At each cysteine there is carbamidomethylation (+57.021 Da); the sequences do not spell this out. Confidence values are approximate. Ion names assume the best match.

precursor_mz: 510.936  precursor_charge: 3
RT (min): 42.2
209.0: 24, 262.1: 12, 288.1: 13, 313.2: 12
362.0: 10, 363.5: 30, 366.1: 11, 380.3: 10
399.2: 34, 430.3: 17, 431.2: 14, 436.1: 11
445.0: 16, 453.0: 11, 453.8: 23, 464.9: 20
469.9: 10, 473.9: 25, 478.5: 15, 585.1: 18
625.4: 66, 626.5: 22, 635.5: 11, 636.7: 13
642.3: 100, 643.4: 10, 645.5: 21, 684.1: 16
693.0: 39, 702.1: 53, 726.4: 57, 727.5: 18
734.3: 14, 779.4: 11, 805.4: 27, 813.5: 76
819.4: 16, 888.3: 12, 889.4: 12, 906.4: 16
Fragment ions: 262.1: y2 +DK, 399.2: y3 +H, 625.4: y5 +LI, 726.4: y6 +T, 473.9: y8++ +GY, 645.5: y11++ +NND, 702.1: y12++ +L, 585.1: b5, 642.3: b6 +G, 805.4: b7 +Y, 906.4: b8 +T, 453.8: b8++, 635.5: b11++ +LIH, 693.0: b12++ +D, 626.5: y5 isotope, 643.4: b6 isotope, 727.5: y6 isotope
Possible peptides:
1) KLNNDGYTLIHDK (99%)
Elemental formula: C67H107N19O22 | Calculated monoisotopic mass: 1529.7838 Da | Intensity explained: 58% | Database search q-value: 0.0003 | Source protein: Uncharacterized protein (mhp493, Q600G2) | Species: Mesomycoplasma hyopneumoniae

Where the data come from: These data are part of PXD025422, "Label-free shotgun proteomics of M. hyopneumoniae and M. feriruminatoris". Organisms in this study: Mesomycoplasma hyopneumoniae 232 and Mycoplasma feriruminatoris. Recorded for this sample: strain: 232; material: cells; medium: Hayflick medium without glucose with 0.5% sodium pyruvate; time: 48 h growth. The peptides result from digestion with trypsin. Acquisition: CID on LTQ Orbitrap Velos. MS2 resolution: low (0.5 m/z tolerance).